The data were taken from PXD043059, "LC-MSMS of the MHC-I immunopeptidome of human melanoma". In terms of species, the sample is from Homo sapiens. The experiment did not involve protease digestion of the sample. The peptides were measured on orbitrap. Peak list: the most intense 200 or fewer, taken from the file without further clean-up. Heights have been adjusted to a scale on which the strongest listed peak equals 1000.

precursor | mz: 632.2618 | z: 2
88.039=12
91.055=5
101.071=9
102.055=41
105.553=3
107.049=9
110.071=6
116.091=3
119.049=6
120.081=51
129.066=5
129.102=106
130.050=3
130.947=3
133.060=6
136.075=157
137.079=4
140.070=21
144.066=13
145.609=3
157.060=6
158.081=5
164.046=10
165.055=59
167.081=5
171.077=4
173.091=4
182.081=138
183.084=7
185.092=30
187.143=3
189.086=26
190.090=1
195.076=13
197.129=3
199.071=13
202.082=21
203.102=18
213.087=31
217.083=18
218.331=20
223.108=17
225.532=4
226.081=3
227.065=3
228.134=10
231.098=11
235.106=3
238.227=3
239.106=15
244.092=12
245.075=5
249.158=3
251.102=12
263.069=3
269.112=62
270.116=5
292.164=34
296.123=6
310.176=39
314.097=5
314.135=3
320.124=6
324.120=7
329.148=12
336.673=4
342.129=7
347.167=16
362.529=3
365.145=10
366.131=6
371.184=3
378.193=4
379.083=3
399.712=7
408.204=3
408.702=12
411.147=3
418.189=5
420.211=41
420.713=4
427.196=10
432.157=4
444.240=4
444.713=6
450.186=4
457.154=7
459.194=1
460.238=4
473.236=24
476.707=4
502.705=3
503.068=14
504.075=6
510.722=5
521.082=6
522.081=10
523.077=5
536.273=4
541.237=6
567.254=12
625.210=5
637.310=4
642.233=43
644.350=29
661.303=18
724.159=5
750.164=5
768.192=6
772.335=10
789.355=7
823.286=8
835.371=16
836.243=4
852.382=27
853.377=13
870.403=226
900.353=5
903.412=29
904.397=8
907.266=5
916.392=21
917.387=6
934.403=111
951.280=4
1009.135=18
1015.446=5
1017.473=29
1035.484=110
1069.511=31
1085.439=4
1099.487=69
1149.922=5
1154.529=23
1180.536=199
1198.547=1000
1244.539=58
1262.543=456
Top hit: ETEDQGMYKY (90%)
Molecular formula: C54H78N12O21S; Theoretical neutral mass: 1262.5125 Da; Precursor error: -2.7 ppm; Intensity explained: 15%; Bond coverage: 6 of 9; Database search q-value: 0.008; Protein match: Brefeldin A-inhibited guanine nucleotide-exchange protein 2 (ARFGEF2, Q9Y6D5); Position in protein: 1596-1605; Organism: Homo sapiens; Order not shown by the fragments: E1-T2, E3-D4, G6-M7
Peak identities: 136.075 (Y immonium); 182.081 (y(1)); 642.233 (b(6)-H2O); 102.055 (a(1)); 310.176 (y(2)); 292.164 (y(2)-H2O); 213.087 (b(2)-H2O); 473.236 (y(3)); 661.303 (y(5)); 203.102 (a(2)); 88.039 (D immonium); 231.098 (b(2)); 772.335 (y(6)-NH3); 101.071 (Q immonium); 457.154 (b(4)-H2O); 183.084 (y(1) isotope); 342.129 (b(3)-H2O); 789.355 (y(6)); 137.079 (Y immonium isotope)